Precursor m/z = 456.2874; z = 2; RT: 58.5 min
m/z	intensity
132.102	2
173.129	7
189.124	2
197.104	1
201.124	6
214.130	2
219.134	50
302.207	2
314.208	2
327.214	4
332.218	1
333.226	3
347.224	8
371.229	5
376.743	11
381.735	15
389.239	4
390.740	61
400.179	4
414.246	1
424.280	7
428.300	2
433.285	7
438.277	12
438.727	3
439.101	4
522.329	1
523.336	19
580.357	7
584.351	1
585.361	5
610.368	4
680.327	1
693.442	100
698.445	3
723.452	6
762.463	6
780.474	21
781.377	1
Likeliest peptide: GRLPVGLSL [99%]
Chemical formula: C41H74N12O11
Calculated mass: 910.5600 Da
Precursor mass error: +0.3 ppm
Bonds covered: 6 of 8
Species: Homo sapiens
Measured neutral mass: 910.560 Da
Assigned peaks: {"y1": 132.102, "b2-NH3": 197.104, "y2-H2O": 201.124, "b2": 214.130, "y2": 219.134, "y3-H2O": 314.208, "b3": 327.214, "y3": 332.218, "b7++": 347.224, "y4-H2O": 371.229, "b8-H2O++": 381.735, "y4": 389.239, "b8++": 390.740, "b5": 523.336, "b6": 580.357, "y6": 585.361, "b7": 693.442, "y7": 698.445, "b8-H2O": 762.463, "b8": 780.474}
Probably co-isolated: GRSLPVLGL, 2+, precursor 456.29. Ions: y2 189.124, y3 302.207, b4 414.246, b6 610.368, b7 723.452

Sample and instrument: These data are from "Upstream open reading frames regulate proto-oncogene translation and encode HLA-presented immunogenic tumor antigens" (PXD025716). The biological material was derived from Homo sapiens. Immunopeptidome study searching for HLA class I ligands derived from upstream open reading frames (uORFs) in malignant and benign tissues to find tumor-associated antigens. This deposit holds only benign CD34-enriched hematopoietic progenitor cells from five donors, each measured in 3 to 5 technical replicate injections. Conditions of this sample: material: CD34-enriched hematopoietic progenitor cells from mobilized blood; clinical group: benign (no hematological malignancy); extract: HLA class I peptides (W6/32 immunoaffinity); method: nano-LC-MS/MS, Orbitrap Fusion Lumos, CID, positive. Note that the peptides were measured with no protease digestion. Ion dissociation was performed by CID.